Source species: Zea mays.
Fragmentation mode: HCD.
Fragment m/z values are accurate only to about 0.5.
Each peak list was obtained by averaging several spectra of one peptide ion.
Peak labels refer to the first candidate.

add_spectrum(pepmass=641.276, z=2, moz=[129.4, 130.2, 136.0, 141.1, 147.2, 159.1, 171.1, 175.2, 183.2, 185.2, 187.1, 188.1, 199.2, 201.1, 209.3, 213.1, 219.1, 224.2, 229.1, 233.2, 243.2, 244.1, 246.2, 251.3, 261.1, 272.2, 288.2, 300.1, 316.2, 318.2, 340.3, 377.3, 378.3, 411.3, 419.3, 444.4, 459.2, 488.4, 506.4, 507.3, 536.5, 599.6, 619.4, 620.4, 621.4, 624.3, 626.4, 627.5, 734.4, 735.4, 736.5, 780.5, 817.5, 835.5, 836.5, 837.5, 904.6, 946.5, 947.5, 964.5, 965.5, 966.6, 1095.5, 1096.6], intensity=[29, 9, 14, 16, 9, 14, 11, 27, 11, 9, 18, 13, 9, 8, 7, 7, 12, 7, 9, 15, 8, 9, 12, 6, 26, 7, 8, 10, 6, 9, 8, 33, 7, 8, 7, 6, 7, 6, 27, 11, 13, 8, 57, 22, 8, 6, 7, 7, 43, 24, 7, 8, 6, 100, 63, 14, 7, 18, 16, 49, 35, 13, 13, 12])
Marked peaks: y7 at 835.5; y7 iso1 at 836.5; y5 at 619.4; y8 at 964.5; y6 at 734.4; y8 iso1 at 965.5; y3 at 377.3; y1 at 175.2; y4 at 506.4; y6 iso1 at 735.4; y5 iso1 at 620.4; b2 at 187.1; y8-H2O at 946.5; a2 at 159.1; y9 at 1095.5; y2 at 246.2; y4 iso1 at 507.3; b3-H2O at 300.1; b3 at 318.2; y2-NH3 at 229.1; y3 iso1 at 378.3; a4 at 419.3; y4-H2O at 488.4; y7-H2O at 817.5
Leading candidate: ADMETDLEMAR (confident)
Modified residues: none; Formula: C50H84N14O21S2; Backbone bonds with an ion: 9 of 10; Order not shown by the fragments: A1-D2